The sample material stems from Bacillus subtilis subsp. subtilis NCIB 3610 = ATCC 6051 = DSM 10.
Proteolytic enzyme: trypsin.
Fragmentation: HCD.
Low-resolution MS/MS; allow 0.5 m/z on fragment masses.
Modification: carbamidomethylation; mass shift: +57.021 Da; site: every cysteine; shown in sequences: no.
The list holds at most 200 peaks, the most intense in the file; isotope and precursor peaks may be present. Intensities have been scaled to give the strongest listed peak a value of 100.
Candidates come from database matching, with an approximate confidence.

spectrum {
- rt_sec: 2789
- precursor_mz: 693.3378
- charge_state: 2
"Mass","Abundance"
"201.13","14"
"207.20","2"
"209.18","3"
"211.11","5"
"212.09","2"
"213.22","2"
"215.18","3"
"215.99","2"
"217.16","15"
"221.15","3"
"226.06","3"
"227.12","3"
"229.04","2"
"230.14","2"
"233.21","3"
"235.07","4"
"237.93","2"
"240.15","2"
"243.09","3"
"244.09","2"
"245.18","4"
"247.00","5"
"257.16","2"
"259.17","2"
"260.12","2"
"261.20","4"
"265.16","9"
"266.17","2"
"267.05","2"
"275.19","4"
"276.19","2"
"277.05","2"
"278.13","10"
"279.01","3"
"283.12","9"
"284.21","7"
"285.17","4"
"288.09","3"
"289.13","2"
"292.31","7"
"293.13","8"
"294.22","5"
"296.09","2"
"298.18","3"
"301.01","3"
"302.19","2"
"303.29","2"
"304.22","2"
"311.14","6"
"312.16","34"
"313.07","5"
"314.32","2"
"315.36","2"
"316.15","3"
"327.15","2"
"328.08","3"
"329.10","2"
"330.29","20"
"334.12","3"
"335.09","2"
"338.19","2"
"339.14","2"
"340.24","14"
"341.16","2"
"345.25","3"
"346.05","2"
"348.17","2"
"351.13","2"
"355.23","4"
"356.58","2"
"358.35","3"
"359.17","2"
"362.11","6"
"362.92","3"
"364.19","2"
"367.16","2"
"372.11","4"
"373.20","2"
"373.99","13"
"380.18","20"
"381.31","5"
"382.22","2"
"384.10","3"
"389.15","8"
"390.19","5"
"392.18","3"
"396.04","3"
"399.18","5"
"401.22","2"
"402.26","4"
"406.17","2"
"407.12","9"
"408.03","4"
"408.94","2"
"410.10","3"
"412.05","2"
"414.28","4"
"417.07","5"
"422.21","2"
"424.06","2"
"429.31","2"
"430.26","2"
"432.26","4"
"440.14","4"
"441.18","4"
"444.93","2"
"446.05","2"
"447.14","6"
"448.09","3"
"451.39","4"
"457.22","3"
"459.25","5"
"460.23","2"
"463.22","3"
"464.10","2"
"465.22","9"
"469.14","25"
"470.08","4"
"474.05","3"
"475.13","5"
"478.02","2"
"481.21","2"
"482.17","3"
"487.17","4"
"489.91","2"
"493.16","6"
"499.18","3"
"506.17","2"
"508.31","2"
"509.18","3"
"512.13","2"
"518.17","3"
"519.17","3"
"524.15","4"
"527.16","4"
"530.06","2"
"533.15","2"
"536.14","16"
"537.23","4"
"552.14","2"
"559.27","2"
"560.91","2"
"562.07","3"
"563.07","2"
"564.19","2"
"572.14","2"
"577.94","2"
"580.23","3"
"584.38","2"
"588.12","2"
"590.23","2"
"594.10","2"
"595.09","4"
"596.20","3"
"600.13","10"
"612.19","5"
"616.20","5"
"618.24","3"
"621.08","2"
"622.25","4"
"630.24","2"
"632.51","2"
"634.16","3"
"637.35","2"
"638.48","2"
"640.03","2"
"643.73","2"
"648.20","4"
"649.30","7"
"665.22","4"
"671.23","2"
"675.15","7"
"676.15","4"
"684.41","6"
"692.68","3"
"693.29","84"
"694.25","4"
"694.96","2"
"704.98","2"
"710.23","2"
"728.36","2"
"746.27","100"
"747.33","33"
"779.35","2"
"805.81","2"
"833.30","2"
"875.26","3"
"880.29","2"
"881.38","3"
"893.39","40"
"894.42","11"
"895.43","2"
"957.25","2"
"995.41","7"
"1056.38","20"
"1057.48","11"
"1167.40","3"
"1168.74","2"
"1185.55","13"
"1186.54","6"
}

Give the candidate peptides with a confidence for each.
LSEYFPIEEMK [very strong, 99%]

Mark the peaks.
[(278.13, "y2"), (407.12, "y3"), (536.14, "y4"), (649.30, "y5"), (746.27, "y6"), (373.99, "y6^2+"), (893.39, "y7"), (1056.38, "y8"), (1185.55, "y9"), (201.13, "b2"), (330.29, "b3"), (493.16, "b4"), (389.15, "y3-H2O"), (312.16, "b3-H2O"), (475.13, "b4-H2O"), (465.22, "a4"), (537.23, "y4 isotope"), (747.33, "y6 isotope"), (894.42, "y7 isotope"), (1057.48, "y8 isotope"), (1186.54, "y9 isotope")]